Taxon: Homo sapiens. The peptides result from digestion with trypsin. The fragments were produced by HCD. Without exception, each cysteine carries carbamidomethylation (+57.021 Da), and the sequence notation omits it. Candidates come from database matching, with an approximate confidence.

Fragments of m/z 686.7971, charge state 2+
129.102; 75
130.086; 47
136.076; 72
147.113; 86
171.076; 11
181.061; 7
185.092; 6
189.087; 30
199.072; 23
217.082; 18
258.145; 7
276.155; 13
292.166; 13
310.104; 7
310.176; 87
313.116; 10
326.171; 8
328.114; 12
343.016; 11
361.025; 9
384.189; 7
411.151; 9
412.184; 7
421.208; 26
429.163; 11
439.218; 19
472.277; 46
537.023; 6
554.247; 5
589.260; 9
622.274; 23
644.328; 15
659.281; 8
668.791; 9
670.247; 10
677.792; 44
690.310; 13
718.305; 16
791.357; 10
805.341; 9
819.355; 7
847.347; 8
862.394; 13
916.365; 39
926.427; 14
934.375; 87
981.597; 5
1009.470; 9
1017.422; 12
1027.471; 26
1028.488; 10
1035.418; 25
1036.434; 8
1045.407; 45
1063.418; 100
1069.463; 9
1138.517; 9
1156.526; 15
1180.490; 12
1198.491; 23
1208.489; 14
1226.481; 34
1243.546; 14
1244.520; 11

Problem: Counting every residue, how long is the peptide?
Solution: A total of 11 residues.

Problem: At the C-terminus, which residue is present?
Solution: K, that is, lysine.

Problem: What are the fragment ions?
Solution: 1063.418 -> b9, 310.176 -> y2, 934.375 -> b8, 147.113 -> y1, 129.102 -> y1-H2O, 136.076 -> imm. Y, 130.086 -> y1-NH3, 1045.407 -> b9-H2O, 677.792 -> prec-H2O^2, 916.365 -> b8-H2O, 1226.481 -> b10, 189.087 -> a2, 1027.471 -> y8, 421.208 -> y3-H2O, 1035.418 -> a9, 1198.491 -> a10, 622.274 -> y10^2, 199.072 -> b2-H2O, 439.218 -> y3, 217.082 -> b2, 926.427 -> y7, 1243.546 -> y10, 292.166 -> y2-H2O, 690.310 -> b6, 328.114 -> b3-H2O, 429.163 -> b4-H2O, 791.357 -> a7, 1009.470 -> y8-H2O, 819.355 -> b7, 554.247 -> y4

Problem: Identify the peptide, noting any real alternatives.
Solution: ESETSREDEYK
Estimated confidence: secure, 99%